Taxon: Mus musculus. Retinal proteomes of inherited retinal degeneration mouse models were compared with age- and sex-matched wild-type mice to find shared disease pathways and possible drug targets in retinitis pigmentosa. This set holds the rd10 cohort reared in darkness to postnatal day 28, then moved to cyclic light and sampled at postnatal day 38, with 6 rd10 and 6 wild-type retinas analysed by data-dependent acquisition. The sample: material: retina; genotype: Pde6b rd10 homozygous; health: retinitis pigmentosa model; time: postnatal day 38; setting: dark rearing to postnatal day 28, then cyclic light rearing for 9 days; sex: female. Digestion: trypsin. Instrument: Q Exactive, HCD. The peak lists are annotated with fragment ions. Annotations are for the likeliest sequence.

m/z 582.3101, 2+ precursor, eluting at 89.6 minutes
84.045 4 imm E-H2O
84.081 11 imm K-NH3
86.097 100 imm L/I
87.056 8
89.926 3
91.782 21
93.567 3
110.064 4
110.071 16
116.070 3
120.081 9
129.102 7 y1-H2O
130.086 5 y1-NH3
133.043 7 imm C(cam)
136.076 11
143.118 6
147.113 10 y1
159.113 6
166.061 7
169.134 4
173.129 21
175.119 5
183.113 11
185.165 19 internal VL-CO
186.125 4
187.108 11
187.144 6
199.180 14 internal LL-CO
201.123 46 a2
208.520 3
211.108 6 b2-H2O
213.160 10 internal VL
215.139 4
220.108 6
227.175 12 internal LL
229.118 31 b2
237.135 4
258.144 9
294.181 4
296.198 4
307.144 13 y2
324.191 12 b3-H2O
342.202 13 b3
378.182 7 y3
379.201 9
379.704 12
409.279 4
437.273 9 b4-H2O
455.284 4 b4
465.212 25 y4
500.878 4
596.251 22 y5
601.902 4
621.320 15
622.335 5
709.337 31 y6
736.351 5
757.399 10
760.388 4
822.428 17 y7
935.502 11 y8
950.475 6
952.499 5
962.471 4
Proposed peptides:
1. EVLLLMSAC[Carbamidomethyl]K	near certain, 99%
PTMs: carbamidomethylation on C9
Intensity explained: 61%
Bond coverage: 8 of 9
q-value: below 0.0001
From protein: Synaptoporin (Synpr, Q8BGN8)